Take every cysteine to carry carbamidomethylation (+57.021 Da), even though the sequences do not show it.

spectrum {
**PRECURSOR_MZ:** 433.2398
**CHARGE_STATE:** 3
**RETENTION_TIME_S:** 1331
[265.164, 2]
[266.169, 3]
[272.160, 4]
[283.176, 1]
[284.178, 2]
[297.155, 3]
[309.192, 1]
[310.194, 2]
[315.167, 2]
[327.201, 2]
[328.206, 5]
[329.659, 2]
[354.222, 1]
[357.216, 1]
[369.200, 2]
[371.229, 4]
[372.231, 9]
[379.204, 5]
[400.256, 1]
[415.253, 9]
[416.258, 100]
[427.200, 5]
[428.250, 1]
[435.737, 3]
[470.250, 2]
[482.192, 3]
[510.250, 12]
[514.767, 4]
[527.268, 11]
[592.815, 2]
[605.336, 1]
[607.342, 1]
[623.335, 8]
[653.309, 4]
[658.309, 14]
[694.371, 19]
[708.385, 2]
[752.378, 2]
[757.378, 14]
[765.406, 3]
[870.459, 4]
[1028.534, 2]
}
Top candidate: LGVSAIVMGTHGR, probability 0.99
Formula: C55H96N18O16S; Calculated monoisotopic mass: 1296.6972 Da; Error: +0.3 ppm; Intensity explained: 30%; Species: Myxococcus xanthus; Observed mass: 1296.698 Da
Assigned peaks:
369.200	y3+
470.250	y4+
527.268	y5+
658.309	y6+
329.659	y6++
757.378	y7+
870.459	y8+
435.737	y8++
1028.534	y10+
514.767	y10++
592.815	y12++
357.216	b4+
428.250	b5+
510.250	y5-NH3+
400.256	a5+
272.160	internal-SAI
315.167	internal-GVSA
371.229	internal-VSAI

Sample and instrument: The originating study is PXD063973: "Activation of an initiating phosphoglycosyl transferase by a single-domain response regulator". The sample was sourced from Myxococcus xanthus DK 1622. The sample: strain: DK1622 background; material: cells. Protease for the digest: trypsin. The instrument was Orbitrap Exploris 480, and the fragmentation method was HCD.